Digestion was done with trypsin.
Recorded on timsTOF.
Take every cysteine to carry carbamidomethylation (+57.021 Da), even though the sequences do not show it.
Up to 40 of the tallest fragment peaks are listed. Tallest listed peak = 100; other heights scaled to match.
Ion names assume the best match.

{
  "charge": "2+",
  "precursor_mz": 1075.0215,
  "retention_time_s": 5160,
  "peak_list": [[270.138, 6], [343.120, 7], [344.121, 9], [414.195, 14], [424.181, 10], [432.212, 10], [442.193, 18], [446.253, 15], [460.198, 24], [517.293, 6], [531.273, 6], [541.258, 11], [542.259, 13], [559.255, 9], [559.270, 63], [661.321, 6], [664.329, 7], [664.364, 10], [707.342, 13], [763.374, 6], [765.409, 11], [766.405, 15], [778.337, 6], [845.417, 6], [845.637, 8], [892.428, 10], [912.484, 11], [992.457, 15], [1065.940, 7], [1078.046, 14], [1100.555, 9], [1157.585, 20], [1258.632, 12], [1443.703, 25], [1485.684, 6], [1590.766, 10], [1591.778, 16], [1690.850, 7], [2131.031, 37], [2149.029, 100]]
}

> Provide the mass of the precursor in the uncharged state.
Mass (neutral) 2148.028 Da, computed as (m/z − 1.00728) × 2.

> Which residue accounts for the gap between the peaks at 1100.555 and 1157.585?
The residue matching the gap of 57.030 is glycine (G), residue mass 57.021.

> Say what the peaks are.
y4	446.253
y5 +A	517.293
y6 +F	664.364
y7 +T	765.409
y8 +F	912.484
y10 +ST	1100.555
y11 +G	1157.585
y12 +T	1258.632
y14 +GQ	1443.703
y15 +F	1590.766
y16 2+ +V	845.417
b5	460.198
b6 +V	559.270
b8 +FG	763.374
b10 +QT	992.457
b15	1485.684
y10-NH3 2+	542.259
b4-H2O	343.120
b5-H2O	442.193
b6-H2O	541.258
a6	531.273
prec	2149.029
y15 isotope	1591.778

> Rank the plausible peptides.
DGSTVVFGQTGSTFTFADLAK (0.99)

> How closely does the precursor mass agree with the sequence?
Since the calculated m/z is 1075.0260, the error works out to -4.2 ppm.

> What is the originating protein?
Nuclear pore complex protein Nup153 (ranbp2, Q9TSZ8), residues 404 to 424.

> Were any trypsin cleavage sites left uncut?
It has none.

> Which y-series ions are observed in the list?
y4, y5, y6, y7, y8, y10, y11, y12, y14, y15 and y16.